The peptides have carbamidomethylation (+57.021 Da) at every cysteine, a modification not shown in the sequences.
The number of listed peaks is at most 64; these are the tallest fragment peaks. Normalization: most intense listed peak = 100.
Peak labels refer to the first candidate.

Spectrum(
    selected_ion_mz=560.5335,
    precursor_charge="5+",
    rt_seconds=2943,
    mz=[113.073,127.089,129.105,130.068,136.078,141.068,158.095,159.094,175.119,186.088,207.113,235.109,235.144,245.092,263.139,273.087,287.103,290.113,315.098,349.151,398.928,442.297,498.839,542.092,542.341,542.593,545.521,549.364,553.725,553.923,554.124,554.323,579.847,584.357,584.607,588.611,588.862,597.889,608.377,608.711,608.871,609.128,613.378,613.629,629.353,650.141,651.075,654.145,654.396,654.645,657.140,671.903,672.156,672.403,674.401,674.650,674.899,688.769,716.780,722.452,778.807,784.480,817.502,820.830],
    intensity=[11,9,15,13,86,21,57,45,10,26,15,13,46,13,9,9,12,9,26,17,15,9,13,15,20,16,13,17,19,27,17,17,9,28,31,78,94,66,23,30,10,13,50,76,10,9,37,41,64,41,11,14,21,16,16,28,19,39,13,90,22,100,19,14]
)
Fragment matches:
* 175.119 = y1+
* 442.297 = y7++
* 498.839 = y8++
* 549.364 = y9++
* 597.889 = y10++
* 398.928 = y10+++
* 608.377 = y15+++
* 651.075 = y16+++
* 688.769 = y17+++
* 722.452 = y18+++
* 784.480 = y19+++
* 817.502 = y20+++
* 186.088 = b2+
* 349.151 = b3+
* 158.095 = a2+
* 207.113 = internal-AY-CO
* 235.109 = internal-AY
* 235.144 = internal-YV-CO
* 263.139 = internal-YV
* 136.078 = imm. Y
* 159.094 = imm. W
* 608.711 = y15+++ isotope
Call: NAYVWTLKGRTWKPTLVILRINR (high)
Modifications: none; Precursor error: +2.8 ppm; Intensity explained: 44%; Bond coverage: 12 of 22; Species: Homo sapiens

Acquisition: The sample is from Homo sapiens. Enzyme used for proteolysis: trypsin. These are HCD spectra.